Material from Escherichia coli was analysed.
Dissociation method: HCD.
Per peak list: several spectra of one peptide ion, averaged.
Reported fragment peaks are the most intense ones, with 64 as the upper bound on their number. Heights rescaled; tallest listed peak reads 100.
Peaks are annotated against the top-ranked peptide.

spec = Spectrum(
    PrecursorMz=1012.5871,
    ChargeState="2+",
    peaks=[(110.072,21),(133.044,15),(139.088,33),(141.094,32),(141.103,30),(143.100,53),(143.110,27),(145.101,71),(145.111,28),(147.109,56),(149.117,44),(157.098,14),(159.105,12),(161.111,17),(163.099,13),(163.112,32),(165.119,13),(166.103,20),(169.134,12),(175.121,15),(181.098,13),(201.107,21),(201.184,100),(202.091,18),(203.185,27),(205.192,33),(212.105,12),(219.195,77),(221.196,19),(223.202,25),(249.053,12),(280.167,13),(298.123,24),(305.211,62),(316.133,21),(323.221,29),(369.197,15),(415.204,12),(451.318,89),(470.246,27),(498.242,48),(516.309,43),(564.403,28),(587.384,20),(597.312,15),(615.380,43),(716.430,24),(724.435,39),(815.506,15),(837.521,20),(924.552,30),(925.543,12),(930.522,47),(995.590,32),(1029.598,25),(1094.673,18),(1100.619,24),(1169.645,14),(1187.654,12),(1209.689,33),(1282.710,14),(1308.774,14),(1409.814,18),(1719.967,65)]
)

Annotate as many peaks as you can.
ion	m/z
y1 +K[iTRAQ8plex]	451.32
y2 +L	564.40
y3 +C[Carbamidomethyl]	724.44
y4 +L	837.52
y5 +S	924.55
y6 +A	995.59
y7 +V	1094.67
y8 +D	1209.69
y9 +V	1308.77
y10 +T	1409.81
b2 +[iTRAQ8plex]-PN	516.31
b3 +V	615.38
b4 +T	716.43
b5 +V	815.51
b6 +D	930.52
b7 +V	1029.60
b8 +A	1100.62
b9 +S	1187.65
b9-H2O	1169.65
a3	587.38
Imm-C(cam)	133.04
intact tag	305.21
y5 isotope	925.54

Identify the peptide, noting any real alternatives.
[iTRAQ8plex]-PNVTVDVASLC[Carbamidomethyl]LK[iTRAQ8plex]
Confidence: near certain

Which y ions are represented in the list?
y1, y2, y3, y4, y5, y6, y7, y8, y9 and y10.